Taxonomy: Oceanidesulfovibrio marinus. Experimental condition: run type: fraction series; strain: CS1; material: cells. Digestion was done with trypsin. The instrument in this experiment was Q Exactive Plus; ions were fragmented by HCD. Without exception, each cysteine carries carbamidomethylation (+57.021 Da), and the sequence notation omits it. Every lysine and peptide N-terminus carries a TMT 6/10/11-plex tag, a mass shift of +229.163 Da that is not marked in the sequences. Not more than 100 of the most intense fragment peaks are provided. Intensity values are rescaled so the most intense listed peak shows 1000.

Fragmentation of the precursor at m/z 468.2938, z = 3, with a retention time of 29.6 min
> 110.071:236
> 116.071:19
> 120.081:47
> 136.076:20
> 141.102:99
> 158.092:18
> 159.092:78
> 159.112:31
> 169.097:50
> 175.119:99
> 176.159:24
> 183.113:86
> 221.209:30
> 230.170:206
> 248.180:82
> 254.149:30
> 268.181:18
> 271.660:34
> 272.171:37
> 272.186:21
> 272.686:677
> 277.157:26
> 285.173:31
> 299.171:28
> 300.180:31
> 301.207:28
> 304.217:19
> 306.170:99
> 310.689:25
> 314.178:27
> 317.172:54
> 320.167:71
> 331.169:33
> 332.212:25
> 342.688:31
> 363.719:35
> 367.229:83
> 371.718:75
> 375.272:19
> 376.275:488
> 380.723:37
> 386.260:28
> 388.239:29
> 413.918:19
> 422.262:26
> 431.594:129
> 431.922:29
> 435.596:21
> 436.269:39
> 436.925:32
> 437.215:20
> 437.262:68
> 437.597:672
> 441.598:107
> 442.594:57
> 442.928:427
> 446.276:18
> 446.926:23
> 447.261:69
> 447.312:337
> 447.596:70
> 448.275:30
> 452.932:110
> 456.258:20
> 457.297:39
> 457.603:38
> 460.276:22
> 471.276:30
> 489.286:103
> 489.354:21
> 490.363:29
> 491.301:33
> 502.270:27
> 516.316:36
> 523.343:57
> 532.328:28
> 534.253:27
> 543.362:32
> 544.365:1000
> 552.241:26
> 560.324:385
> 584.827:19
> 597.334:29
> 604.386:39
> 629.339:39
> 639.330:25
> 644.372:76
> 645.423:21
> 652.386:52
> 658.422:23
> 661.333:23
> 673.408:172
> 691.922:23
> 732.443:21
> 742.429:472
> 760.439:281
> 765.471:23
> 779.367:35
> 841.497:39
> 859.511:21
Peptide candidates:
  GTTALSVPAK (firm, 99%)
Calculated monoisotopic mass: 1401.8597 Da
Precursor error: -0.1 ppm
Matched intensity: 50%
Bond coverage: 8 of 9
Residues the ladder does not order: G1-T2
Explained peaks:
376.275  y1
447.312  y2
544.365  y3
272.686  y3++
388.239  b2
489.286  b3
560.324  b4
673.408  b5
760.439  b6
859.511  b7
471.276  b3-H2O
742.429  b6-H2O
841.497  b7-H2O
532.328  a4
732.443  a6
141.102  int(PA-CO)
169.097  int(PA)
230.170  whole tag